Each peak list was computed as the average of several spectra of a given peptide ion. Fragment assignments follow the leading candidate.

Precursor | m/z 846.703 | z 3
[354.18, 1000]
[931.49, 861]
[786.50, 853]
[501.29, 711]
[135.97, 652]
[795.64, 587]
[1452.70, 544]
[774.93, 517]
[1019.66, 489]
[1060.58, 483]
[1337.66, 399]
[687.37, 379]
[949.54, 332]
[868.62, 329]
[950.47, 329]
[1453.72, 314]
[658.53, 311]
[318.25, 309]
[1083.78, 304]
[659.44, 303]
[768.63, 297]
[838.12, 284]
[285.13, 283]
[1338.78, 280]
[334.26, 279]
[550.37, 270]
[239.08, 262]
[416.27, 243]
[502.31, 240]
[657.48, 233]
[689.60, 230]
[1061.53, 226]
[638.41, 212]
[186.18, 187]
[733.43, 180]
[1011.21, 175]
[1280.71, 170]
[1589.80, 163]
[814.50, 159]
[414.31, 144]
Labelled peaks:
ion	m/z
y8	931.49
y9	1060.58
y11	1280.71
y12	1337.66
y13	1452.70
y14	1589.80
y14^2	795.64
y17^2	1019.66
y19^3	774.93
b3	354.18
b4	501.29
b5	687.37
b6	786.50
b7	949.54
b11^2	658.53
Imm-Y	135.97
b4 M+1	502.31
y9 M+1	1061.53
y12 M+1	1338.78
y13 M+1	1453.72
Call: DTHFWVYHDGGYEEEGQNNIK
Match probability: 0.99
Next best: none in contention
Calculated mass: 2537.0884 Da | Share of listed intensity explained: 65% | Bonds covered: 12 of 20 | Residues whose order the peaks leave open: D1-T2, E14-K21

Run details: Biological source: Zea mays. For these spectra the fragmentation method was HCD. Fragment masses are of low resolution, good to about 0.5 m/z.